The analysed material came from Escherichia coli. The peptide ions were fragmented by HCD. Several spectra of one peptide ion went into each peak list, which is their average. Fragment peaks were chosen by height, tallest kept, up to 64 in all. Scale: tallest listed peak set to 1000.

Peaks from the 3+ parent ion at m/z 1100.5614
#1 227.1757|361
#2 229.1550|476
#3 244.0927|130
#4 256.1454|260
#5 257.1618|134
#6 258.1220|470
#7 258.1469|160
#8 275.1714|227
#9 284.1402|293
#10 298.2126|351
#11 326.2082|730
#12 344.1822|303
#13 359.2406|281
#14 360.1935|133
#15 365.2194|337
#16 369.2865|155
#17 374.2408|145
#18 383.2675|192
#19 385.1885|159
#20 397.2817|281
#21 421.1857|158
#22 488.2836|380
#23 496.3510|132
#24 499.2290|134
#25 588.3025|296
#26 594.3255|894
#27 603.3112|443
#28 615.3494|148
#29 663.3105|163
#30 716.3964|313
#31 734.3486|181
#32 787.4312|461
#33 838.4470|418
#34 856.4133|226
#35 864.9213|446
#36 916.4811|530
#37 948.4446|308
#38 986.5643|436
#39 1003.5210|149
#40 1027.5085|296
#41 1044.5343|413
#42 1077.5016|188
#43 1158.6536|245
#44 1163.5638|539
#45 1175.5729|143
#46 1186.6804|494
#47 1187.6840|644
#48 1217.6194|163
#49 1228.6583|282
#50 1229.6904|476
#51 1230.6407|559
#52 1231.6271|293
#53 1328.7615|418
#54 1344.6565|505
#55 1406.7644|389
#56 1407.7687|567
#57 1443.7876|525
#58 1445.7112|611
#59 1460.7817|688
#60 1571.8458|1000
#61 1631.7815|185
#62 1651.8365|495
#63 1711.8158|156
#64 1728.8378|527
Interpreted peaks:
b2	227.1757
int(DQ)	244.0927
int(PW-CO)	256.1454
y2-H2O	257.1618
y2-NH3	258.1469
y2	275.1714
int(PW)	284.1402
b3	298.2126
a4	369.2865
y3	374.2408
int(LAVV)	383.2675
int(PWT)	385.1885
b4	397.2817
int(PHGE)	421.1857
y4	488.2836
b5	496.3510
int(PWTN)	499.2290
y5	603.3112
b12++	615.3494
int(PHGEIE)	663.3105
y6	716.3964
y7	787.4312
y14-NH3++	856.4133
y14++	864.9213
y8	916.4811
y9-NH3	1027.5085
y9	1044.5343
b11	1158.6536
b12	1229.6904
b13	1328.7615
y11	1344.6565
b14	1443.7876
y12	1445.7112
b15	1571.8458
y13	1631.7815
y14-NH3	1711.8158
y14	1728.8378
Proposed sequence: ILAVVPHGEIEAVDQPWTNWQEALDNVQK (prob. 0.99)
Modifications: none | Chemical formula: C149H227N39O46 | Theoretical neutral mass: 3298.6622 Da | Explained intensity: 52% | Order not fixed by the main ion series: P6-E11, N19-W20, Q28-K29